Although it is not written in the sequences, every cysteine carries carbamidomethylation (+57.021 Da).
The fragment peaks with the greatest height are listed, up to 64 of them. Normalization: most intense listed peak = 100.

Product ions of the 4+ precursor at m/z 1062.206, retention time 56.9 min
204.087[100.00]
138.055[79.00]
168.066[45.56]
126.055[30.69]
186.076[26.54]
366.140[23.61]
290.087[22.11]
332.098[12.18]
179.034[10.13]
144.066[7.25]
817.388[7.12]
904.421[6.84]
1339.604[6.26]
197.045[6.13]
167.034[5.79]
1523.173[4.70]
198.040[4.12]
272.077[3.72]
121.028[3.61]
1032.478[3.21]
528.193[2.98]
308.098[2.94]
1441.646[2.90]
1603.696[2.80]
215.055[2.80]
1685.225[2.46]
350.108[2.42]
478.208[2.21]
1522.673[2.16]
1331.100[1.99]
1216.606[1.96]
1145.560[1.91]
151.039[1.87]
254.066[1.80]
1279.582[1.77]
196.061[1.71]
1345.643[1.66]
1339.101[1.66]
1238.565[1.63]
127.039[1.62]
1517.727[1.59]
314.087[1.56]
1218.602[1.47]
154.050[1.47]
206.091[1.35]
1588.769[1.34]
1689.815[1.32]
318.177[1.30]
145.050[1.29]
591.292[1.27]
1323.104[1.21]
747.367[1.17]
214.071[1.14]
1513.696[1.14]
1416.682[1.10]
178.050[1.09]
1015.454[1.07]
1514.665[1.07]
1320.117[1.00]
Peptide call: no reliable match
Precursor neutral mass: 4244.795 Da

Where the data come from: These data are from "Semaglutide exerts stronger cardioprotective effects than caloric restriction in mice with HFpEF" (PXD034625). Derived from Mus musculus. The protease used was trypsin. Fragmentation: HCD.